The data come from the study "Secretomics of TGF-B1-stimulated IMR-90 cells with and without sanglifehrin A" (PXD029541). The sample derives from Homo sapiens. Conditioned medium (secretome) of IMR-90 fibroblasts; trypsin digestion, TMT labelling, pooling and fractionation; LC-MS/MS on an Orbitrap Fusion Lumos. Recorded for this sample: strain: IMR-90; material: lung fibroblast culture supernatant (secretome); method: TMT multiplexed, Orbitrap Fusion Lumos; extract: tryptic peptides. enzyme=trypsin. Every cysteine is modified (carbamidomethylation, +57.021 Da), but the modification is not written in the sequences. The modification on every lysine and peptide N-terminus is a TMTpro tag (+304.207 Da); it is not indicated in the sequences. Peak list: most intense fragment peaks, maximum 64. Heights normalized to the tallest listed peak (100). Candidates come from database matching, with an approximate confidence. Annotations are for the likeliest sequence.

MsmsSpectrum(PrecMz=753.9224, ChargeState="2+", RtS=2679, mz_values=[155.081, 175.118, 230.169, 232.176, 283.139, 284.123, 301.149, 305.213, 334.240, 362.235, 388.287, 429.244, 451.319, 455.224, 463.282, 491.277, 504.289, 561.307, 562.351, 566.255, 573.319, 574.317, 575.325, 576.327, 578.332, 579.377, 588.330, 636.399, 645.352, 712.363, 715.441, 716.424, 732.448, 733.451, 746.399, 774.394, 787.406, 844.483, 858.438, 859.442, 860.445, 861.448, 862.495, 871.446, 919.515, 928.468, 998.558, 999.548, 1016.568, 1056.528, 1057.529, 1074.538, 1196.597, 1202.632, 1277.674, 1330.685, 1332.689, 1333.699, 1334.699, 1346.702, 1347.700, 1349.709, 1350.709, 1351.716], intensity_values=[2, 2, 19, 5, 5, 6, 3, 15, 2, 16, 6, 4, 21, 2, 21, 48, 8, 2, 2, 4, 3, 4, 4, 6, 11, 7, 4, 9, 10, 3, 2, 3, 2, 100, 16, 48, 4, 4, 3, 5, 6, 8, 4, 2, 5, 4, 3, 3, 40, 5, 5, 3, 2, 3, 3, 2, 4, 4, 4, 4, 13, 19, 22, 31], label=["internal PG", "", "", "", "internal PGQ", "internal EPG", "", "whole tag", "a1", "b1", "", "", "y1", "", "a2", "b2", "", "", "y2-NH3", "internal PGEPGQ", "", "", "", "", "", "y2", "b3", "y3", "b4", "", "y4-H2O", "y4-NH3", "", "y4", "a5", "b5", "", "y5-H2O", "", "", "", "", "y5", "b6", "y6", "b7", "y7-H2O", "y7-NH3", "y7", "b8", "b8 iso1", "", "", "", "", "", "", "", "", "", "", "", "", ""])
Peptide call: GEPGEPGQK
How sure: 0.99
Precursor mass error: -2.2 ppm